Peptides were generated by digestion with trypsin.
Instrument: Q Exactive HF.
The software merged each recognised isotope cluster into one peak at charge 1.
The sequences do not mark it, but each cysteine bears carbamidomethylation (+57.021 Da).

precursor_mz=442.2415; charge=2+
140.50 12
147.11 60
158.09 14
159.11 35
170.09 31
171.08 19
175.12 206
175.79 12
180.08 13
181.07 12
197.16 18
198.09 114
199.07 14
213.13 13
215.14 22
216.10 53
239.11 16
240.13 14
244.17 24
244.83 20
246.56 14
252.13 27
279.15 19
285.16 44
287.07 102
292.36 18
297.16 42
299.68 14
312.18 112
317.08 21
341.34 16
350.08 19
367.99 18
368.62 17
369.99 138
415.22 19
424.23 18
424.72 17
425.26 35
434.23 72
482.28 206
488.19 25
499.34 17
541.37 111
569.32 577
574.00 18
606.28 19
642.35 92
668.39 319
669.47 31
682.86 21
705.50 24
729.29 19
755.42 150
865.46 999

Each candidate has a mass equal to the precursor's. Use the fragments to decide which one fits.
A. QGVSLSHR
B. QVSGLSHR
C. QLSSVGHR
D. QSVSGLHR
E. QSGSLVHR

Best fit: D

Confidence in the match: 0.99
Annotation: [(175.12, "y1"), (312.18, "y2"), (425.26, "y3"), (482.28, "y4"), (569.32, "y5"), (285.16, "y5++"), (668.39, "y6"), (755.42, "y7"), (216.10, "b2"), (158.09, "y1-NH3"), (198.09, "b2-H2O"), (199.07, "b2-NH3"), (297.16, "b3-H2O")]